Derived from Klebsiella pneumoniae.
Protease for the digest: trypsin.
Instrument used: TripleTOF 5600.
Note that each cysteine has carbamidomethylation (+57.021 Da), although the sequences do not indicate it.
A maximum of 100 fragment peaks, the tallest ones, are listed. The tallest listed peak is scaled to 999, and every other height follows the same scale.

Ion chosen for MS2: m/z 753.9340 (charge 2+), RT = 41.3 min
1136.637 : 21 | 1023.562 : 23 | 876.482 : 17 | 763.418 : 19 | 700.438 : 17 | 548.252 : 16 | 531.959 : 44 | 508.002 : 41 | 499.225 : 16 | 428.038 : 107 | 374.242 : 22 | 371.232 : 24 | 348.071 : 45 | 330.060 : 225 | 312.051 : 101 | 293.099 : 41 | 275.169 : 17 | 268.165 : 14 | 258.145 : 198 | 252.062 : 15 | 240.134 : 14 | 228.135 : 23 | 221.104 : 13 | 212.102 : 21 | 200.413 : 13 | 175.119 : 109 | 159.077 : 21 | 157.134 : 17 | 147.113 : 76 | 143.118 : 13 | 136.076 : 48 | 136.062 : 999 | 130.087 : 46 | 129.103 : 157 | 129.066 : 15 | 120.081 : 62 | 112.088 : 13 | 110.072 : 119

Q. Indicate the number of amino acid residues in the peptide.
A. The peptide has 15 residues.

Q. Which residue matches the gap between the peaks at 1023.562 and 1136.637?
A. A difference of 113.075 is observed; it matches leucine or isoleucine (L/I), residue mass 113.084.

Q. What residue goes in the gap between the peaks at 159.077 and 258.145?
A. Measured gap 99.068 versus residue mass 99.068: a match to valine (V).

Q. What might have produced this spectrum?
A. TGVILGHEGIGVVQK
Match probability: 99%

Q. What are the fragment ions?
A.
147.11	y(1) +K
275.17	y(2) +Q
374.24	y(3) +V
700.44	y(7)
1023.56	y(10) +GHE
1136.64	y(11) +L
159.08	b(2) +TG
258.15	b(3) +V
371.23	b(4) +I
129.10	y(1)-18
130.09	y(1)-17
240.13	b(3)-18
228.14	int GIG
110.07	immonium H

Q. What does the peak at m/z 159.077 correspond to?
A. It is b(2) at m/z 159.077: the first 2 residues (TG), charge 1+.

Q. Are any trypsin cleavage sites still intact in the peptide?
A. No, none.

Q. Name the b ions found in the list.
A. b2, b3 and b4.

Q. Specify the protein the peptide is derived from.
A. alcohol dehydrogenase (adhP, A0AB74QTG7), residues 52 to 66 (not unique: other genes encoding it, 2).